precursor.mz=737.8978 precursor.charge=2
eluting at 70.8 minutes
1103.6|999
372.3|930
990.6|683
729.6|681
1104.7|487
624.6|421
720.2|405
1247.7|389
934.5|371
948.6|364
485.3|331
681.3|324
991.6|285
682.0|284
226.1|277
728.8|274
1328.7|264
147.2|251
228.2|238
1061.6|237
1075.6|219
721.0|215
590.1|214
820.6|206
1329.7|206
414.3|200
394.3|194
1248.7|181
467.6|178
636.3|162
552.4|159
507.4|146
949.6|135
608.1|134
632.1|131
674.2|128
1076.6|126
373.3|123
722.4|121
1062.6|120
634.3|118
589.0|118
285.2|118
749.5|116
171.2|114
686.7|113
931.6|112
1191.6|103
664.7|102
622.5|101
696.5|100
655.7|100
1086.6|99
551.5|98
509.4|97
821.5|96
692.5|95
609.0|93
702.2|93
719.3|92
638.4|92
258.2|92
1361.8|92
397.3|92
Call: LNGEIQALELPQK with a sodium ion in place of a proton (+21.982 Da); the site is not settled, probability 90%
What each peak is: b10 1103.6, y3 372.3, b9 990.6, b10 iso1 1104.7, y11^2 624.6, y11 1247.7, y8 948.6, y4 485.3, y12^2 681.3, b9 iso1 991.6, b12 1328.7, y1 147.2, b2 228.2, y9 1061.6, a10 1075.6, y7 820.6, b12 iso1 1329.7, b4 414.3, y11 iso1 1248.7, y5 636.3, y8 iso1 949.6, y3 iso1 373.3, y9 iso1 1062.6, b3 285.2, y6 749.5, b10-NH3 1086.6, b5-H2O 509.4, b6-NH3 638.4, y2-NH3 258.2, y12 1361.8, b4-NH3 397.3

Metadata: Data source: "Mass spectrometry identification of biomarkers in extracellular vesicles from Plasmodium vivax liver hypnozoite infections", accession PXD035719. Conditions of this sample: material: plasma extracellular vesicles. Proteins were digested with trypsin. Instrument: Orbitrap Fusion Lumos; fragmentation: HCD. Fragment masses are of low resolution, good to about 0.5 m/z.